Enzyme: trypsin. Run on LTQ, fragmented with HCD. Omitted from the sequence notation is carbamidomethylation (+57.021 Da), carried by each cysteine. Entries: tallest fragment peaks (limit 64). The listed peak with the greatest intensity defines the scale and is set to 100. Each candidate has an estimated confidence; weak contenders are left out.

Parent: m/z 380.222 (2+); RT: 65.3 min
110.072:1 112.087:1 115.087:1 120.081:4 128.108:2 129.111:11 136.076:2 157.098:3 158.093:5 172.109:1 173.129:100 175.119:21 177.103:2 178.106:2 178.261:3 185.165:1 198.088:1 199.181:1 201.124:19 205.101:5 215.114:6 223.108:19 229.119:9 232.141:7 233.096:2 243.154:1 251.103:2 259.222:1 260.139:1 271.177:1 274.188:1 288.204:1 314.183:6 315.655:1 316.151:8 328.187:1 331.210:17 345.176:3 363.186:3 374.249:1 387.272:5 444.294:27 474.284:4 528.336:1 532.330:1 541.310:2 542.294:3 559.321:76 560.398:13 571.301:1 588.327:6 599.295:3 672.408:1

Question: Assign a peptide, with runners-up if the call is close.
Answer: SLDIVGR (confidence 99%)

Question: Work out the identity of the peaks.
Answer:
y1+	175.119
y2+	232.141
y3+	331.210
y4+	444.294
y5+	559.321
y6+	672.408
b2+	201.124
b3+	316.151
y1-NH3+	158.093
y2-NH3+	215.114
y3-NH3+	314.183
y5-H2O+	541.310
y5-NH3+	542.294
a2+	173.129
int(VG)	157.098
int(LD)	229.119
int(DIV)	328.187
immonium R-NH3	112.087

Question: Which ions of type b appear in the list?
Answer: b2 and b3.

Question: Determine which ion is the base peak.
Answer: m/z 173.129 represents a2+, namely the first 2 residues (SL), charge 1+, minus CO.